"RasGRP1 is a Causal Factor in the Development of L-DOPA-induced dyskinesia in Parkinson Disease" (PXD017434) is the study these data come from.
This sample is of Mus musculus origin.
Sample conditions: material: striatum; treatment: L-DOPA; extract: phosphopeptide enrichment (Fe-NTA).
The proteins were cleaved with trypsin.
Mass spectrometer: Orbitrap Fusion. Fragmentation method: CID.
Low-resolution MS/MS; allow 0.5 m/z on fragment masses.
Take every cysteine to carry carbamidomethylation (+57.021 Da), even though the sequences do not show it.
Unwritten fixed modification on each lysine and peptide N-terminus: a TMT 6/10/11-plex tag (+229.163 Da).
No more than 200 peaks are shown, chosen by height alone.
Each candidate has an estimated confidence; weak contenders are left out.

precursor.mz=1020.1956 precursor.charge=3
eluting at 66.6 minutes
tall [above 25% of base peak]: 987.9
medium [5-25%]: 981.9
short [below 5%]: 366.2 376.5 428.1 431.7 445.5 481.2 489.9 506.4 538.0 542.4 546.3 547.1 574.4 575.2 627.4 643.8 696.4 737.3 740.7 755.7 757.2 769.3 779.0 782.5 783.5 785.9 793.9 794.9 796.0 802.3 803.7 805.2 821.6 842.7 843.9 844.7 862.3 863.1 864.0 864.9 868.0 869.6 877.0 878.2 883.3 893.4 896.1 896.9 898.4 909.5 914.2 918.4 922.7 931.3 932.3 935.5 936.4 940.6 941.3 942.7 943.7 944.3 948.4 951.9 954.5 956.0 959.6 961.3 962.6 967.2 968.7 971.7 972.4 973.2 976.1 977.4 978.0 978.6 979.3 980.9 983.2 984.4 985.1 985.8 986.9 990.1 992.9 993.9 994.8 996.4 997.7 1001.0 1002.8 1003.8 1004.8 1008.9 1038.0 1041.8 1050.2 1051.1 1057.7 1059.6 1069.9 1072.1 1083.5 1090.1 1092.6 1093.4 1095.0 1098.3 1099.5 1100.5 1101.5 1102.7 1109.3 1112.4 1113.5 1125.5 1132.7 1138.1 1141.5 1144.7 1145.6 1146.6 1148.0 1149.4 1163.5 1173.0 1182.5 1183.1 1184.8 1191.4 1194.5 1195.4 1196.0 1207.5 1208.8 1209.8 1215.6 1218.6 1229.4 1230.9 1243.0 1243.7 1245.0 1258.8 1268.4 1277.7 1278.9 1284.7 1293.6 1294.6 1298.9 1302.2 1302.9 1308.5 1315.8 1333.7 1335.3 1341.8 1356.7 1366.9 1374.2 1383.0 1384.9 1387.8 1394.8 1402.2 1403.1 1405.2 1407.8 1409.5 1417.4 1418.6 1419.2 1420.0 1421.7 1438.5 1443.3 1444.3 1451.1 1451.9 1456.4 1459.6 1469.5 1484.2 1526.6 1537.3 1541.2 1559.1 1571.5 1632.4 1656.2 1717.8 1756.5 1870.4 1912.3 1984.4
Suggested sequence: SQEPISNDQKVS[+79.9663]DDDKEK - 85%
PTMs: phosphorylation on S12
Elemental formula: C115[13C]16H217N28[15N]4O48P
Calculated monoisotopic mass: 3057.5679 Da
Matched intensity: 45%
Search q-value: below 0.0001
Protein match: Protein LYRIC (Mtdh, Q80WJ7)
Position in protein: 412-429
Observed mass: 3057.565 Da
Stretches of unproven order: S1-D8, Q9-K18
Identified fragments:
987.9,precursor-H3PO4 3+
1100.5,b(8)
1101.5,b(8) 13C